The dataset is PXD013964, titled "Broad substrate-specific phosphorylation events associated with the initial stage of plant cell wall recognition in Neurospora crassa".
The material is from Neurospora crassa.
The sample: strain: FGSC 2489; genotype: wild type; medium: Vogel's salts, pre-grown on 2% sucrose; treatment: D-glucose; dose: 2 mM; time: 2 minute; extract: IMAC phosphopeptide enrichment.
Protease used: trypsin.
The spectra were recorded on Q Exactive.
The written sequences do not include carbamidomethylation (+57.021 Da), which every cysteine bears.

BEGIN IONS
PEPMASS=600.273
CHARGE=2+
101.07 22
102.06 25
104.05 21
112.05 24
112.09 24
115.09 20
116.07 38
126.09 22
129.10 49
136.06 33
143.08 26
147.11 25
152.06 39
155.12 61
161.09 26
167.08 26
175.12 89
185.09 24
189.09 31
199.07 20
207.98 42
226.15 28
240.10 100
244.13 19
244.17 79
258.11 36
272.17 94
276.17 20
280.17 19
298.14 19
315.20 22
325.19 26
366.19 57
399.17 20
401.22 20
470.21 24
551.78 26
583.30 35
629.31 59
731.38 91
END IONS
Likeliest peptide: STS[Phospho]LPSMTAPK
Match probability: 0.80
Not ruled out: ST[Phospho]SLPSMTAPK (0.10); S[Phospho]TSLPSMTAPK (0.05)
Species: Neurospora crassa
Precursor neutral mass: 1198.531 Da
Labelled peaks (first sequence):
147.11 y1
244.17 y2
315.20 y3
731.38 y7
366.19 y7(2+)
189.09 b2
129.10 y1-18
226.15 y2-18
258.11 b3-98
161.09 a2
104.05 M immonium